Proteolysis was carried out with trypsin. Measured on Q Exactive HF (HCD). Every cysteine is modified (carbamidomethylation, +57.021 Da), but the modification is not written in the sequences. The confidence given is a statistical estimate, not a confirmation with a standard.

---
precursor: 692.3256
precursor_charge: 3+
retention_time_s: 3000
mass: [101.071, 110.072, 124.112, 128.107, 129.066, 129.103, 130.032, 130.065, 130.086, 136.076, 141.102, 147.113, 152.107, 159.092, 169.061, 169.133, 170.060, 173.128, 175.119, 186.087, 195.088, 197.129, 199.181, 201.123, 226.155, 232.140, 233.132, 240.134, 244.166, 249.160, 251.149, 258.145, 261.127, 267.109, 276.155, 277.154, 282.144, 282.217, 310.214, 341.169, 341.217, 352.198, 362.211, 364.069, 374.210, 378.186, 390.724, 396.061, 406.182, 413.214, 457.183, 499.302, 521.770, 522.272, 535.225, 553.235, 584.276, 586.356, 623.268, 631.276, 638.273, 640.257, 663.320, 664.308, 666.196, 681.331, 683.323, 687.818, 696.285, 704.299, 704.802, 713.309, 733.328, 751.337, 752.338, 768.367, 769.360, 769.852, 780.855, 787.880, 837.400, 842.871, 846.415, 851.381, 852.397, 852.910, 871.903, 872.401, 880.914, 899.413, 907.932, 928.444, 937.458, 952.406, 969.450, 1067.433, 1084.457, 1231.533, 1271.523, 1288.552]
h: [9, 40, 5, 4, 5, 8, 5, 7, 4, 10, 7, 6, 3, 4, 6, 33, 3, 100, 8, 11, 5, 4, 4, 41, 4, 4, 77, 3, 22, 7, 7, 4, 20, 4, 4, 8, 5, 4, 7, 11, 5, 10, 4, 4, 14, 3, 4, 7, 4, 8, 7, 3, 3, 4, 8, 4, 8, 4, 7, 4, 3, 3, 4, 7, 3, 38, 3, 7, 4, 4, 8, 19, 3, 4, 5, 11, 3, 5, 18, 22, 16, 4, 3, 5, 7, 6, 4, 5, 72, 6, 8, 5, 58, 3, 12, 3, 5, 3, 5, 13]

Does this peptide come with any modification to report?
Yes. What should be reported: oxidation on M1.

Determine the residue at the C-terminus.
K, lysine.

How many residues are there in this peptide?
18 amino acid residues.

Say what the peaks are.
y1 +K (147.113) | y2 +E (276.155) | y3 +H (413.214) | y5 +GN (584.276) | y6 +P (681.331) | y6++ (341.169) | y7 +S (768.367) | y10 +DSN (1084.457) | y11 +F (1231.533) | y12 +G (1288.552) | y13++ +H (713.309) | y14++ +L (769.852) | y15++ +Y (851.381) | y16++ +I (907.932) | b2 +M[+15.9949]I (261.127) | b3 +I (374.210) | y1-H2O (129.103) | y1-NH3 (130.086) | y2-H2O (258.145) | y6-H2O (663.320) | y6-NH3 (664.308) | y7-NH3 (751.337) | y9-NH3 (952.406) | y10-NH3 (1067.433) | y12-NH3 (1271.523) | y13-H2O++ (704.299) | y13-NH3++ (704.802) | y15-NH3++ (842.871) | y16-NH3++ (899.413) | b2-CH4SO (197.129) | b3-CH4SO (310.214) | b5-CH4SO (586.356) | a2 (233.132) | internal-PGNH (406.182) | internal-HGFD (457.183) | internal-PGNHE (535.225) | imm(H) (110.072) | imm(Y) (136.076)

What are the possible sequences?
M[+15.9949]IIYLHGFDSNSPGNHEK (near certain)

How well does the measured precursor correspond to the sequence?
Compared with the calculated m/z (692.3266), the error amounts to -1.4 ppm.